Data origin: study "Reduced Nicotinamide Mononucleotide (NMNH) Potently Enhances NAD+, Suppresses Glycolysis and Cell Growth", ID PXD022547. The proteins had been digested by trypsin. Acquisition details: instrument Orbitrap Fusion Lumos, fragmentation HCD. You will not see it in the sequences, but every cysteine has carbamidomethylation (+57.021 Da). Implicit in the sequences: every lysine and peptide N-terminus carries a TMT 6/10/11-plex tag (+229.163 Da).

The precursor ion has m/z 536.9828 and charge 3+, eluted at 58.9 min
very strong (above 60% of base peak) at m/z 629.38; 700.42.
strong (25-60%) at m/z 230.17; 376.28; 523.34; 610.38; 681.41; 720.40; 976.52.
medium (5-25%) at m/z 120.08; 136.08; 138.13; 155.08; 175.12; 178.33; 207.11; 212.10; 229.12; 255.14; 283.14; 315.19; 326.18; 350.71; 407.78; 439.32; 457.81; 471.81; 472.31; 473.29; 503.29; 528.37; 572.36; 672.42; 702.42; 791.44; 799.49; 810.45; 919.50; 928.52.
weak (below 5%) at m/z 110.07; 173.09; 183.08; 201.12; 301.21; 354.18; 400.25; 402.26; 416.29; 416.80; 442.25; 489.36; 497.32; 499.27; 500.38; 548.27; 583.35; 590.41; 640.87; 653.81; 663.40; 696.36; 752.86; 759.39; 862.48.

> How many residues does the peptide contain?
Residue count: 12.

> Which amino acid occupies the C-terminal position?
Lysine, symbol K.

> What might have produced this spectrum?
{"ATAVGAVEASFK": 0.99}

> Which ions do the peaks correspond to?
120.08: F immonium
155.08: int(TA-H2O)
173.09: int(TA)
201.12: int(VE-CO)
229.12: int(VE)
230.17: whole tag
301.21: b1
376.28: y1
402.26: b2
473.29: b3
523.34: y2
572.36: b4
610.38: y3
629.38: b5
663.40: y4-H2O
672.42: a6
681.41: y4
700.42: b6
799.49: b7
810.45: y5
928.52: b8

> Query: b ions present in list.
b1, b2, b3, b4, b5, b6, b7 and b8.

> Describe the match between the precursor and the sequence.
Computed m/z 536.9836, giving -1.4 ppm error.

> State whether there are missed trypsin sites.
Zero missed sites.